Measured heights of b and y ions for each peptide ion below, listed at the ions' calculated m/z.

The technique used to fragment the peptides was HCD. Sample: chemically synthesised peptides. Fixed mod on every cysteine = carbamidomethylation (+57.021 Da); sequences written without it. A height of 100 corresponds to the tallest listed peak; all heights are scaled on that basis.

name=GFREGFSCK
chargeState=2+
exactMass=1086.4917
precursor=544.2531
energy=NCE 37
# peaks
* 147.113 -> 91 <y1>
* 205.097 -> 24 <b2>
* 271.126 -> 8 <y4^2+>
* 307.143 -> 83 <y2>
* 347.669 -> 2 <b6^2+>
* 361.198 -> 34 <b3>
* 391.185 -> 10 <b7^2+>
* 394.175 -> 32 <y3>
* 442.208 -> 4 <y7^2+>
* 490.241 -> 20 <b4>
* 515.742 -> 5 <y8^2+>
* 541.244 -> 7 <y4>
* 547.262 -> 34 <b5>
* 598.265 -> 16 <y5>
* 694.331 -> 80 <b6>
* 727.308 -> 15 <y6>
* 781.363 -> 100 <b7>
* 883.409 -> 13 <y7>
* 941.393 -> 27 <b8>

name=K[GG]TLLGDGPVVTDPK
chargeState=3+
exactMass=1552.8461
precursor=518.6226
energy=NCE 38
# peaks
* 147.113 -> 10 <y1>
* 244.166 -> 100 <y2>
* 344.193 -> 3 <b2>
* 359.193 -> 3 <y3>
* 378.219 -> 1 <y7^2+>
* 457.277 -> 11 <b3>
* 460.240 -> 11 <y4>
* 559.309 -> 24 <y5>
* 570.361 -> 6 <b4>
* 627.382 -> 4 <b5>
* 658.377 -> 11 <y6>
* 742.409 -> 2 <b6>
* 755.430 -> 4 <y7>
* 799.431 -> 17 <b7>
* 812.451 -> 2 <y8>
* 984.500 -> 1 <y10>
* 995.552 -> 2 <b9>

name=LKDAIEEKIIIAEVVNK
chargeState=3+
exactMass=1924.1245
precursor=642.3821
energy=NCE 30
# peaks
* 147.113 -> 5 <y1>
* 242.186 -> 3 <b2>
* 261.156 -> 18 <y2>
* 357.213 -> 1 <b3>
* 360.224 -> 16 <y3>
* 386.732 -> 8 <y7^2+>
* 428.250 -> 2 <b4>
* 443.274 -> 4 <y8^2+>
* 459.293 -> 14 <y4>
* 464.261 -> 33 <b8^2+>
* 520.803 -> 59 <b9^2+>
* 577.345 -> 27 <b10^2+>
* 588.335 -> 31 <y5>
* 633.887 -> 5 <b11^2+>
* 659.372 -> 93 <y6>
* 733.927 -> 4 <b13^2+>
* 772.456 -> 100 <y7>
* 885.540 -> 50 <y8>
* 927.515 -> 41 <b8>
* 998.624 -> 6 <y9>
* 1040.599 -> 50 <b9>
* 1153.683 -> 17 <b10>

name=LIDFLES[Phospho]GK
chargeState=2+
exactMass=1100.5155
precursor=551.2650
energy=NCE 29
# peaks
* 147.113 -> 18 <y1>
* 227.175 -> 33 <b2>
* 342.202 -> 17 <b3>
* 371.133 -> 10 <y3>
* 613.259 -> 12 <y5>
* 760.328 -> 27 <y6>
* 875.355 -> 100 <y7>
* 988.439 -> 18 <y8>

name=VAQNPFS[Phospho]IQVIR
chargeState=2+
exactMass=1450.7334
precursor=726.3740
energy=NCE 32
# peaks
* 171.113 -> 33 <b2>
* 175.119 -> 53 <y1>
* 288.203 -> 37 <y2>
* 299.171 -> 59 <b3>
* 387.271 -> 30 <y3>
* 413.214 -> 33 <b4>
* 510.267 -> 6 <b5>
* 515.330 -> 60 <y4>
* 520.270 -> 56 <y8^2+>
* 577.292 -> 10 <y9^2+>
* 628.414 -> 35 <y5>
* 676.840 -> 8 <y11^2+>
* 795.412 -> 30 <y6>
* 1039.534 -> 100 <y8>
* 1153.577 -> 26 <y9>

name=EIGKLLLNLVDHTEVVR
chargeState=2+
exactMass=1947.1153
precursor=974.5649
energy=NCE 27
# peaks
* 175.119 -> 45 <y1>
* 373.256 -> 14 <y3>
* 428.250 -> 12 <b4>
* 541.334 -> 42 <b5>
* 603.346 -> 14 <y5>
* 654.419 -> 28 <b6>
* 740.405 -> 74 <y6>
* 767.503 -> 33 <b7>
* 853.502 -> 55 <y15^2+>
* 855.432 -> 61 <y7>
* 910.044 -> 26 <y16^2+>
* 954.500 -> 62 <y8>
* 994.630 -> 9 <b9>
* 1067.584 -> 33 <y9>
* 1181.627 -> 100 <y10>
* 1208.725 -> 40 <b11>
* 1294.711 -> 62 <y11>
* 1407.795 -> 64 <y12>
* 1520.880 -> 30 <y13>

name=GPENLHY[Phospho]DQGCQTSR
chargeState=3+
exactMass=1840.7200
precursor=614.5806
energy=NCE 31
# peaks
* 155.081 -> 51 <b2>
* 175.119 -> 11 <y1>
* 262.151 -> 16 <y2>
* 284.124 -> 15 <b3>
* 326.148 -> 15 <y5^2+>
* 354.658 -> 8 <y6^2+>
* 363.199 -> 59 <y3>
* 491.257 -> 96 <y4>
* 503.687 -> 13 <b8^2+>
* 596.227 -> 10 <b10^2+>
* 651.288 -> 67 <y5>
* 666.245 -> 60 <y10^2+>
* 676.242 -> 8 <b11^2+>
* 708.309 -> 100 <y6>
* 722.787 -> 15 <y11^2+>
* 779.809 -> 70 <y12^2+>
* 844.330 -> 40 <y13^2+>
* 1006.367 -> 17 <b8>
* 1194.425 -> 25 <y9>

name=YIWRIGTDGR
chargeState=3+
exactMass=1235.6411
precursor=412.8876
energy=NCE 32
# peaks
* 175.119 -> 9 <y1>
* 232.140 -> 59 <y2>
* 277.155 -> 2 <b2>
* 347.167 -> 2 <y3>
* 387.714 -> 7 <y7^2+>
* 448.215 -> 1 <y4>
* 480.754 -> 100 <y8^2+>
* 505.237 -> 9 <y5>
* 537.296 -> 35 <y9^2+>
* 618.321 -> 14 <y6>
* 619.335 -> 4 <b4>

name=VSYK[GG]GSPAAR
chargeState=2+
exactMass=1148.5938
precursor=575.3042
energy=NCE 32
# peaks
* 175.119 -> 5 <y1>
* 187.108 -> 5 <b2>
* 246.156 -> 1 <y2>
* 317.193 -> 1 <y3>
* 400.722 -> 23 <y7^2+>
* 414.246 -> 19 <y4>
* 482.254 -> 40 <y8^2+>
* 501.278 -> 11 <y5>
* 525.770 -> 14 <y9^2+>
* 558.299 -> 100 <y6>
* 592.309 -> 5 <b4>
* 736.362 -> 1 <b6>
* 800.437 -> 30 <y7>
* 963.501 -> 14 <y8>
* 1050.533 -> 8 <y9>

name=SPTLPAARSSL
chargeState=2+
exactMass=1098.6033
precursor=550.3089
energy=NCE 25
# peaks
* 185.092 -> 5 <b2>
* 286.140 -> 12 <b3>
* 351.201 -> 13 <y7^2+>
* 399.224 -> 18 <b4>
* 407.743 -> 2 <y8^2+>
* 484.762 -> 1 <b10^2+>
* 506.793 -> 6 <y10^2+>
* 533.304 -> 1 <y5>
* 604.341 -> 2 <y6>
* 701.394 -> 100 <y7>
* 814.478 -> 6 <y8>
* 915.526 -> 7 <y9>

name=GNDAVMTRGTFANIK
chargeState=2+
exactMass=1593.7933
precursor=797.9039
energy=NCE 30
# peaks
* 147.113 -> 35 <y1>
* 172.072 -> 12 <b2>
* 260.197 -> 24 <y2>
* 287.099 -> 24 <b3>
* 358.136 -> 24 <b4>
* 374.240 -> 18 <y3>
* 445.277 -> 12 <y4>
* 457.204 -> 12 <b5>
* 611.288 -> 6 <b12^2+>
* 619.340 -> 12 <y11^2+>
* 654.858 -> 100 <y12^2+>
* 668.309 -> 12 <b13^2+>
* 712.372 -> 6 <y13^2+>
* 724.851 -> 12 <b14^2+>
* 750.414 -> 6 <y7>
* 845.393 -> 12 <b8>
* 1003.463 -> 12 <b10>
* 1138.604 -> 18 <y10>
* 1150.531 -> 18 <b11>
* 1221.568 -> 29 <b12>
* 1237.672 -> 12 <y11>
* 1335.611 -> 59 <b13>
* 1448.695 -> 24 <b14>

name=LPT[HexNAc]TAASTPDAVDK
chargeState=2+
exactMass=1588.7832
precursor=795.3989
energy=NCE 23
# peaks
* 147.113 -> 10 <y1>
* 211.144 -> 24 <b2>
* 262.140 -> 41 <y2>
* 361.208 -> 9 <y3>
* 432.245 -> 44 <y4>
* 644.325 -> 77 <y6>
* 738.857 -> 23 <y13^2+>
* 745.373 -> 49 <y7>
* 832.405 -> 98 <y8>
* 903.442 -> 100 <y9>
* 946.473 -> 8 <b8>
* 974.479 -> 56 <y10>
* 1075.527 -> 27 <y11>
* 1379.654 -> 9 <y12>

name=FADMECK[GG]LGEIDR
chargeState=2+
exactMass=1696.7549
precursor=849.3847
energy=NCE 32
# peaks
* 175.119 -> 39 <y1>
* 219.113 -> 21 <b2>
* 290.146 -> 17 <y2>
* 334.140 -> 70 <b3>
* 403.230 -> 28 <y3>
* 532.273 -> 15 <y4>
* 589.294 -> 100 <y5>
* 702.378 -> 64 <y6>
* 775.851 -> 6 <y12^2+>
* 944.516 -> 40 <y7>
* 996.391 -> 7 <b7>
* 1104.547 -> 77 <y8>
* 1233.589 -> 55 <y9>
* 1364.630 -> 19 <y10>
* 1479.657 -> 24 <y11>